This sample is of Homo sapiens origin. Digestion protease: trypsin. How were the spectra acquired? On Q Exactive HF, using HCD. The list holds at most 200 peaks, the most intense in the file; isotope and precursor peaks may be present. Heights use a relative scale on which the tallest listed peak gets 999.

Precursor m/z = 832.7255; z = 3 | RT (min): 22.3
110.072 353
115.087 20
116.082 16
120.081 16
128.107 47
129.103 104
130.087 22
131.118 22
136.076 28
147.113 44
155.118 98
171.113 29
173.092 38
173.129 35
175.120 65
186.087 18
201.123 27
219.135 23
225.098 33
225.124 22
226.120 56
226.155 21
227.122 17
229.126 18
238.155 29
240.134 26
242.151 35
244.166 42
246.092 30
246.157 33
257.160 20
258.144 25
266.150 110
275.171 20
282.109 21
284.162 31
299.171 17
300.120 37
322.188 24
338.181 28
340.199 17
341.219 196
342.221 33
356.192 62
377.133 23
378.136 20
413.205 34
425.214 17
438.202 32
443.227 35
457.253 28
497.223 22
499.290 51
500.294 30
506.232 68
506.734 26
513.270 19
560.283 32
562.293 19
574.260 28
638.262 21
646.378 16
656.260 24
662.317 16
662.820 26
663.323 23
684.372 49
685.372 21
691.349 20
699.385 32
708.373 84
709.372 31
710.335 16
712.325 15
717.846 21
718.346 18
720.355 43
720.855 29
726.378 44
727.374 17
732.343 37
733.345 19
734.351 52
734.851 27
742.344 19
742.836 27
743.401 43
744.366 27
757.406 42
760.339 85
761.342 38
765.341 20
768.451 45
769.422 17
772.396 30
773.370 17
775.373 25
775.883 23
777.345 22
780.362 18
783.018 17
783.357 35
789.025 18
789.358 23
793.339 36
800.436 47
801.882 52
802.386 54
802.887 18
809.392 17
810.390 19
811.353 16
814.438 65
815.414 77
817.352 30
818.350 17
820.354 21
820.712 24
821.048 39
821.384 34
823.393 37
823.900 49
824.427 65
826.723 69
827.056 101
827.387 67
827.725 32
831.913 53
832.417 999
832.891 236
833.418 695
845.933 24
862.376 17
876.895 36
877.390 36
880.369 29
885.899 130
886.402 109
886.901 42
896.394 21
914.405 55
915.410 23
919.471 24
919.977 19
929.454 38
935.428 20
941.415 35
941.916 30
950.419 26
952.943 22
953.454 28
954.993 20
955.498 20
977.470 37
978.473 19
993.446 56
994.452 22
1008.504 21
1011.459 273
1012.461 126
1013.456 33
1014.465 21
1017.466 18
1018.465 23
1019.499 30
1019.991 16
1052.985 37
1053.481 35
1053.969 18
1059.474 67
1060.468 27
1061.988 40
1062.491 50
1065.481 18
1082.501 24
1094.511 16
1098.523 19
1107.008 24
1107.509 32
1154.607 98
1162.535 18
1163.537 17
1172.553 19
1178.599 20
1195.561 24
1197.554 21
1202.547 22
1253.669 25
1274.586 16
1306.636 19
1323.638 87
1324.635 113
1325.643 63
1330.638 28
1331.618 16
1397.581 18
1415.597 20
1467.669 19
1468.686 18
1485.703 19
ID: [+42.0106]-LQGQKEPGDQGPAHPPGADMSHSL, less likely, 35%
Peak labels: Imm-H 110.07 | a1 128.11 | int QG 186.09 | y2-H2O 201.12 | y2 219.14 | int SH 225.10 | int GPA 226.12 | int GPA isotope 227.12 | int KE-H2O 240.13 | int QK 257.16 | int KE 258.14 | b2-H2O 266.15 | b2 284.16 | b5²⁺ 299.17 | y3-H2O 338.18 | y3 356.19 | y4-H2O 425.21 | int PPGAD 438.20 | y4 443.23 | y10-H2O²⁺ 497.22 | y10²⁺ 506.23 | y10²⁺ isotope 506.73 | b6-H2O 708.37 | b6-H2O isotope 709.37 | b6 726.38 | b14-H2O²⁺ 734.35 | b14-H2O²⁺ isotope 734.85 | y15-H2O²⁺ 742.34 | y15-NH3²⁺ 742.84 | y8 817.35 | y8 isotope 818.35 | precursor-H2O³⁺ 826.72 | precursor-H2O³⁺ isotope 827.06 | precursor-H2O³⁺ 2nd isotope 827.39 | precursor-H2O³⁺ 3rd isotope 827.73 | y18-H2O²⁺ 876.90 | y18-H2O²⁺ isotope 877.39 | y18²⁺ 885.90 | y18²⁺ isotope 886.40 | y18²⁺ 2nd isotope 886.90 | y9-H2O 896.39 | y9 914.41 | y9 isotope 915.41 | y19-H2O²⁺ 941.42 | y19-H2O²⁺ isotope 941.92 | y19²⁺ 950.42 | b19-H2O²⁺ 952.94 | b9-H2O 977.47 | b9-H2O isotope 978.47 | y10-H2O 993.45 | y10-H2O isotope 994.45 | y10 1011.46 | y10 isotope 1012.46 | y10 2nd isotope 1013.46 | y10 3rd isotope 1014.47 | b20-H2O²⁺ 1018.47 | b21-H2O²⁺ 1061.99 | b21-H2O²⁺ isotope 1062.49 | y22²⁺ 1107.01 | y22²⁺ isotope 1107.51 | b13-H2O 1330.64 | b13-NH3 1331.62 | b14 1485.70